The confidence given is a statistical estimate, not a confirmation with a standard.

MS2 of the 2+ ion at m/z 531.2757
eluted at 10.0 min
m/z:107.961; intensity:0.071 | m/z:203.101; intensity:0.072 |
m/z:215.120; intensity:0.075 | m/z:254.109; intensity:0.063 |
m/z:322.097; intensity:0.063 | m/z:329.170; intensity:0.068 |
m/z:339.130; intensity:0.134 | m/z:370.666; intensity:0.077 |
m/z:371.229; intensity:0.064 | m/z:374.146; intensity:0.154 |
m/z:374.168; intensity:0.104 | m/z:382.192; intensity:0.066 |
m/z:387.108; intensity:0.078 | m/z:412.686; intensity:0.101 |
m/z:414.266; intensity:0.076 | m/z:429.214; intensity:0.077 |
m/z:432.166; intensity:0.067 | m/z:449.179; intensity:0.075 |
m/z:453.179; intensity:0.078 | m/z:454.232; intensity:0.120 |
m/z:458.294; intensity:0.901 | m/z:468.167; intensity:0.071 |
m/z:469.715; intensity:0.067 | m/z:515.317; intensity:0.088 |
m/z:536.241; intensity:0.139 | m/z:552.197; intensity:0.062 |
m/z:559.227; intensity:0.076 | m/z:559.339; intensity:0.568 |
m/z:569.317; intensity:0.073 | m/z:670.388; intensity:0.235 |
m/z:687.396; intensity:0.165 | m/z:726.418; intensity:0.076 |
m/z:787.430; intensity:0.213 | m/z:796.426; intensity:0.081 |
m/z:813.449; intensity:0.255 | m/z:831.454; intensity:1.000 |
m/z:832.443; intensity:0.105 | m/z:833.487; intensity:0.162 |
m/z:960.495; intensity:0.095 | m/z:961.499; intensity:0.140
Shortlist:
* TEGSQTPTLK (99%)
Mods: none
Theoretical neutral mass: 1060.5401 Da
Mass error: -3.0 ppm
Explained intensity: 49%
Cleavages seen: 5 of 9
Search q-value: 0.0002
Measured neutral mass: 1060.537 Da
Residues the ladder does not order: G3-S4, P7-K10
Fragment matches: 203.101 a2, 458.294 y4, 559.339 y5, 687.396 y6, 813.449 y8-H2O, 831.454 y8, 960.495 y9

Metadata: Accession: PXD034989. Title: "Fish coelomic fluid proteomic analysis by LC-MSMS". The proteins had been digested by trypsin. The measurements were made on timsTOF Pro.